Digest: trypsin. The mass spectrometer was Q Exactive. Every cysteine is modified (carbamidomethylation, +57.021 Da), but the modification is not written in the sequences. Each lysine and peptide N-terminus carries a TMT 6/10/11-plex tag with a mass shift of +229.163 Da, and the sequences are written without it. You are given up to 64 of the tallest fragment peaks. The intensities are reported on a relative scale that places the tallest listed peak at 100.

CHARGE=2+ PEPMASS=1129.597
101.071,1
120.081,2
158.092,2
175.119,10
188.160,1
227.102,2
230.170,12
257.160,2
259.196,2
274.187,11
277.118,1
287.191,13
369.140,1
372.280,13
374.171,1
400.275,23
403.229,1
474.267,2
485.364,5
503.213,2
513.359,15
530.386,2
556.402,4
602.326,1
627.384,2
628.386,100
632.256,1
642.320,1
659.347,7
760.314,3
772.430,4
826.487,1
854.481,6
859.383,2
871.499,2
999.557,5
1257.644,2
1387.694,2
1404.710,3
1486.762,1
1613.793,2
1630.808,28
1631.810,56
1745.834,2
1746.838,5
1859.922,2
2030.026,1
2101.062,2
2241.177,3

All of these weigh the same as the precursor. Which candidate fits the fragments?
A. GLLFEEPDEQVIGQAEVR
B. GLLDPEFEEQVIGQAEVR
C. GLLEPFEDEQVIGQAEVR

Option B: GLLDPEFEEQVIGQAEVR. Looking at matched b and y ions, we get 15 for A, 20 for B and 15 for C.

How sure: confident
Annotated peaks: {"175.119": "y1", "274.187": "y2", "403.229": "y3", "474.267": "y4", "602.326": "y5", "659.347": "y6", "772.430": "y7", "871.499": "y8", "999.557": "y9", "1257.644": "y11", "1404.710": "y12", "1630.808": "y14", "1745.834": "y15", "287.191": "b1", "400.275": "b2", "513.359": "b3", "628.386": "b4", "854.481": "b6", "1387.694": "b10", "1486.762": "b11", "158.092": "y1-NH3", "257.160": "y2-NH3", "642.320": "y6-NH3", "1613.793": "y14-NH3", "259.196": "a1", "372.280": "a2", "485.364": "a3", "826.487": "a6", "227.102": "internal PE", "277.118": "internal EF", "374.171": "internal PEF", "503.213": "internal PEFE", "632.256": "internal PEFEE", "760.314": "internal PEFEEQ", "101.071": "imm Q", "120.081": "imm F", "230.170": "intact tag"}